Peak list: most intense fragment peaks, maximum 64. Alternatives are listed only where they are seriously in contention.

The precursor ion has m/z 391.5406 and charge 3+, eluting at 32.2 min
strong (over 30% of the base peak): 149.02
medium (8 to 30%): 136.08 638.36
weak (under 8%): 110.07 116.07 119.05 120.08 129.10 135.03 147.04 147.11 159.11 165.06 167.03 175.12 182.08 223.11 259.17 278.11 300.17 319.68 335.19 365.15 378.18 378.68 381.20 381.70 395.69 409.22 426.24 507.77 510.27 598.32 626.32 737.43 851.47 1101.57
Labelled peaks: 175.12 -> y_1, 409.22 -> y_3, 510.27 -> y_4, 638.36 -> y_5, 319.68 -> y_5++, 737.43 -> y_6, 851.47 -> y_7, 426.24 -> y_7++, 507.77 -> y_8++, 1101.57 -> y_9, 365.15 -> SYN internal, 136.08 -> Y immonium
Best candidate: ASYNVKTAYR
Confidence: 99%
Other possibilities: n/a
Elemental formula: C52H81N15O16
Explained intensity: 25%
Cleavages seen: 8 of 9
Source protein: AT-rich interactive domain-containing protein 4A (ARID4A, P29374)
Location: 381-390

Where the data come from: This sample is of Homo sapiens origin. Sample conditions: material: primary tumor tissue (colon); clinical group: colorectal adenocarcinoma; extract: HLA class I peptides (W6/32 immunoprecipitation). Keep in mind that nobody digested this sample with a protease before measuring it. MS/MS acquired on Orbitrap Ascend.